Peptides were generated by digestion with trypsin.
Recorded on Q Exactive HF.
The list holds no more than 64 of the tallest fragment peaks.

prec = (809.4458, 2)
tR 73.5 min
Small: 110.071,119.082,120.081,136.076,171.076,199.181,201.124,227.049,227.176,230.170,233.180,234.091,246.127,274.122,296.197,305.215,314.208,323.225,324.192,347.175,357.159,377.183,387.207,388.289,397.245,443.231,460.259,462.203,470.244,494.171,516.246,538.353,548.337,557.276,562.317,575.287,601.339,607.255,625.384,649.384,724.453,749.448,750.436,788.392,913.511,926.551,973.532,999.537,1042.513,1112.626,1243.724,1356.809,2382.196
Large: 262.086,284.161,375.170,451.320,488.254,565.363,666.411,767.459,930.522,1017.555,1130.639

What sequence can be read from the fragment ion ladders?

Charge 2+ and m/z 809.4458 put the neutral mass of the precursor at 1616.877 Da.

The y ladder begins at 19.018 (water plus a proton) and is read from the C-terminus:
y1 451.320: +432.302 = K(+304.21)
y2 565.363: +114.043 = N
y3 666.411: +101.048 = T
y4 767.459: +101.048 = T
y5 930.522: +163.063 = Y
y6 1017.555: +87.033 = S
y7 1130.639: +113.084 = L/I
y8 1243.724: +113.085 = L/I
y9 1356.809: +113.085 = L/I
Spacing between the final y ion and MH+: 261.08 = a gap, perhaps C(+57.02) + T, or M(+15.99) + N

b series, read from the N-terminus, starting from a proton (1.007):
b2 262.086: +261.079 = a gap, perhaps C(+57.02) + T, or M(+15.99) + N
b3 375.170: +113.084 = L/I
b4 488.254: +113.084 = L/I
b5 601.339: +113.085 = L/I

Sequence with mass gaps: [gap 261.079]LLLSYTTNK(+304.21). L stands for leucine or isoleucine, which have the same mass.

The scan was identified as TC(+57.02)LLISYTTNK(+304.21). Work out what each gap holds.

261.079 = TC(+57.02) (calculated 261.078)
Peptide mass: 1616.877 Da (calculated).

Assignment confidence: 99%
Fragment assignments: 451.320 is y1 | 565.363 is y2 | 666.411 is y3 | 767.459 is y4 | 930.522 is y5 | 1017.555 is y6 | 1130.639 is y7 | 1243.724 is y8 | 1356.809 is y9 | 262.086 is b2 | 375.170 is b3 | 488.254 is b4 | 601.339 is b5 | 548.337 is y2-NH3 | 649.384 is y3-NH3 | 749.448 is y4-H2O | 750.436 is y4-NH3 | 999.537 is y6-H2O | 1112.626 is y7-H2O | 357.159 is b3-H2O | 470.244 is b4-H2O | 234.091 is a2 | 347.175 is a3 | 460.259 is a4 | 199.181 is LL-CO internal | 201.124 is IS internal | 227.176 is LL internal | 246.127 is C(+57.02)L-CO internal | 274.122 is C(+57.02)L internal | 296.197 is LIS-H2O internal | 314.208 is LIS internal | 387.207 is C(+57.02)LL internal | 136.076 is Imm-Y | 305.215 is whole tag